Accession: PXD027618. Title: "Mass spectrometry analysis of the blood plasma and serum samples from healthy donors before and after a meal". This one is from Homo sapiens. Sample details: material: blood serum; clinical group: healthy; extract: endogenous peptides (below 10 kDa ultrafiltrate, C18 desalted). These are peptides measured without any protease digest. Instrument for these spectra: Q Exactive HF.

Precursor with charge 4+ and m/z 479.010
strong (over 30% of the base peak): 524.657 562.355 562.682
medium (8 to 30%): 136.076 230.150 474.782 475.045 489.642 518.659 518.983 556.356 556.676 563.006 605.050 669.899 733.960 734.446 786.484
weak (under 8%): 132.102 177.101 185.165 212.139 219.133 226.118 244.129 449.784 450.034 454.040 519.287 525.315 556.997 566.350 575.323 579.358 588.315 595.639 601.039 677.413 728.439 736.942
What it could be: {"KGFGGKYGIDKDKVDKSA": 0.60, "something unlisted": 0.40}
Measured neutral mass: 1912.011 Da
Labelled peaks: 136.08 [Imm-Y] | 519.29 [y5] | 575.32 [b6] | 588.32 [y11²⁺] | 595.64 [y17³⁺]